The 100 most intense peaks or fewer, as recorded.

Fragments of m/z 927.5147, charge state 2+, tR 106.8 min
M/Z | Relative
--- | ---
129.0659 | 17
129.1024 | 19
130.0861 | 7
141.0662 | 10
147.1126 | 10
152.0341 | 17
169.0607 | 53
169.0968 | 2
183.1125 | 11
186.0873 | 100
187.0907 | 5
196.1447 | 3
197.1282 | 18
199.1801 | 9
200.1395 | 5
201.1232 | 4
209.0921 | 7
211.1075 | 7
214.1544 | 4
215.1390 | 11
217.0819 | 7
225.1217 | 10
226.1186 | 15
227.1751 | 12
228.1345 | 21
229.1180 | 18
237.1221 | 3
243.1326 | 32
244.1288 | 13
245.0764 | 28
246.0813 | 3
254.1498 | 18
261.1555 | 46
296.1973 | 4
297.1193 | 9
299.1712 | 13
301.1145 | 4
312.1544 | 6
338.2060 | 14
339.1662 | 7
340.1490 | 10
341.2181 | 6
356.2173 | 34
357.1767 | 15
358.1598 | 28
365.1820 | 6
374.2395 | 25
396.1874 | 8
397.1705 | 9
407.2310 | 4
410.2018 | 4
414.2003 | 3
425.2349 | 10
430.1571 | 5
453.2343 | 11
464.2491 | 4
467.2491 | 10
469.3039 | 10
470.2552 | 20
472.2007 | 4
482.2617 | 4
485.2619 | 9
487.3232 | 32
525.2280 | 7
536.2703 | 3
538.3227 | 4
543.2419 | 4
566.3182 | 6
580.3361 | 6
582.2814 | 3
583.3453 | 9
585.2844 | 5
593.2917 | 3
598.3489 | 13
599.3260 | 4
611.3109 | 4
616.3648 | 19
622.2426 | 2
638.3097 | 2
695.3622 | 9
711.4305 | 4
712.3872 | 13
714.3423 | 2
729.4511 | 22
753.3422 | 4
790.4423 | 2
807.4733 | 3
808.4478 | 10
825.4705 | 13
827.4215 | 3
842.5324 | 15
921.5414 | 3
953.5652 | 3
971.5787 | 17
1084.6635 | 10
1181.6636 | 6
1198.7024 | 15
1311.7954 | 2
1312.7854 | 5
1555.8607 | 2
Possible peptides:
  GQIDEINLEILELLNK (prob. 99%)
Modified residues: none
Elemental formula: C82H140N20O28
Share of listed intensity explained: 68%
Observed mass: 1853.015 Da
Order taken from the database: G1-Q2
Peaks accounted for: 147.11 y1 +K | 261.16 y2 +N | 374.24 y3 +L | 487.32 y4 +L | 616.36 y5 +E | 729.45 y6 +L | 842.53 y7 +I | 971.58 y8 +E | 1084.66 y9 +L | 1198.70 y10 +N | 1311.80 y11 +I | 1555.86 y13 +DE | 186.09 b2 +GQ | 299.17 b3 +I | 414.20 b4 +D | 543.24 b5 +E | 129.10 y1-18 | 130.09 y1-17 | 244.13 y2-17 | 598.35 y5-18 | 953.57 y8-18 | 169.06 b2-17 | 396.19 b4-18 | 397.17 b4-17 | 525.23 b5-18 | 638.31 b6-18 | 753.34 b7-17 | 199.18 IL-28 internal | 200.14 IN-28 internal | 201.12 ID-28 internal | 215.14 EI-28 internal | 217.08 DE-28 internal | 225.12 EI-18 internal | 227.18 IL internal | 228.13 IN internal | 229.12 ID internal | 243.13 EI internal | 245.08 DE internal | 338.21 LEI-18 internal | 340.15 IDE-18 internal | 341.22 INL internal | 356.22 LEI internal | 357.18 QID internal | 358.16 IDE internal | 469.30 LEIL internal | 472.20 DEIN internal | 485.26 EILE internal | 187.09 b2 isotope | 246.08 DE internal isotope

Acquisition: The sample under study is from Priestia megaterium NBRC 15308 = ATCC 14581. The sample: strain: NBRC 15308 (ATCC 14581). Proteolysis: trypsin. Mass spectrometer: Q Exactive.